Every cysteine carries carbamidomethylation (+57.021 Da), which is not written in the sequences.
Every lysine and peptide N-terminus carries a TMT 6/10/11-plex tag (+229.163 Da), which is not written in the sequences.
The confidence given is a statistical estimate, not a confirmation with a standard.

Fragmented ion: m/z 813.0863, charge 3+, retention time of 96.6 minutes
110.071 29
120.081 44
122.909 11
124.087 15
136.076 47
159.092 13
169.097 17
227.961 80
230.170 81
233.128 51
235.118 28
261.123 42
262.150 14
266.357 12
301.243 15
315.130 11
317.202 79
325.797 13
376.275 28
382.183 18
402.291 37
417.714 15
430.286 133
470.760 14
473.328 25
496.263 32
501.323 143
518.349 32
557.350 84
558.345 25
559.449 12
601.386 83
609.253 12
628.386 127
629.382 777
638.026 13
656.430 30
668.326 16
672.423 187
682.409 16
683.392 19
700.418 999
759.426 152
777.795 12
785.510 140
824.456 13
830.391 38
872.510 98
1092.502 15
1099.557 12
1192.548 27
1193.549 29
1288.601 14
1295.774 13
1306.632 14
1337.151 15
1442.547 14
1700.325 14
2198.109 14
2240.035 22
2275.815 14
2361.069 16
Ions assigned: y(2) at 262.15 | y(4) at 496.26 | y(7) at 830.39 | y(10) at 1192.55 | b(3) at 557.35 | b(4) at 628.39 | b(5) at 759.43 | b(6) at 872.51 | y(3)-NH3 at 382.18 | y(11)-NH3 at 1288.60 | a(1) at 301.24 | imm. H at 110.07 | imm. F at 120.08 | imm. Y at 136.08 | whole tag at 230.17 | y(10) iso1 at 1193.55
Proposed peptide: VLDAMLPYLTNFYGNPHSR
Conf.: 0.90
PTMs: only the fixed ones
Chemical formula: C109[13C]4H170N27[15N]O30S
Calculated mass: 2436.2463 Da
Matched intensity: 20%
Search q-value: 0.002
Protein: Cysteine desulfurase, mitochondrial (Nfs1, Q9VKD3)
Residues: 78-96
Organism: Drosophila melanogaster

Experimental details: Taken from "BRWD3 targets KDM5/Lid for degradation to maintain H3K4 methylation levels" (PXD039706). Species: Drosophila melanogaster. Protein cleavage by trypsin. The mass spectrometer used was Orbitrap Fusion, with HCD as the fragmentation method.